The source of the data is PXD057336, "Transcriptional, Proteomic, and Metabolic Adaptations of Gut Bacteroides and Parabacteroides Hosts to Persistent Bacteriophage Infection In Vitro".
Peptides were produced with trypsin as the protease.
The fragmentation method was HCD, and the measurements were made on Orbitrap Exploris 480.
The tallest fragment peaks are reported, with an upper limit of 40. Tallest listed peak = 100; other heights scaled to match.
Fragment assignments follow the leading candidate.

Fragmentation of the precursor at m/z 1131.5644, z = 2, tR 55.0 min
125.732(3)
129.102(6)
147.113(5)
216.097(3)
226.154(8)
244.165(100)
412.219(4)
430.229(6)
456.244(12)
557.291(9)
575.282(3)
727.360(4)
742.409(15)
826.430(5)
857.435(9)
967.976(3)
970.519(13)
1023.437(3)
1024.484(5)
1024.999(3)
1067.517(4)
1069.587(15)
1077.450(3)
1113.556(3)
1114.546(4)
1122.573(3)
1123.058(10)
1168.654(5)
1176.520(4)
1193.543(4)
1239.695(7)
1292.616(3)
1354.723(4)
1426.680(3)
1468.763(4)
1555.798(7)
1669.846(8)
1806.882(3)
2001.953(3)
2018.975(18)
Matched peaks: {"y(1)": 147.113, "y(2)": 244.165, "y(4)": 456.244, "y(5)": 557.291, "y(7)": 742.409, "y(8)": 857.435, "y(9)": 970.519, "y(10)": 1069.587, "y(11)": 1168.654, "y(12)": 1239.695, "y(13)": 1354.723, "y(14)": 1468.763, "y(15)": 1555.798, "y(16)": 1669.846, "b(4)": 430.229, "b(9)": 1023.437, "b(11)": 1193.543, "b(12)": 1292.616, "b(17)": 1806.882, "b(19)": 2018.975, "y(1)-H2O": 129.102, "y(2)-H2O": 226.154, "b(4)-H2O": 412.219, "b(5)-H2O": 575.282, "b(10)-NH3": 1077.450, "b(11)-NH3": 1176.520, "b(19)-NH3": 2001.953, "prec-NH3++": 1123.058, "TN internal": 216.097}
Peptide call: ITNTYNSNDAVVLDGKTPDPK, 0.99
Molecular formula: C97H156N26O36
Calculated mass: 2261.1176 Da
Bond coverage: 15 of 20
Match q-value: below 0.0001
Measured neutral mass: 2261.114 Da
Residues whose order the peaks leave open: I1-T4, G15-K16, P18-D19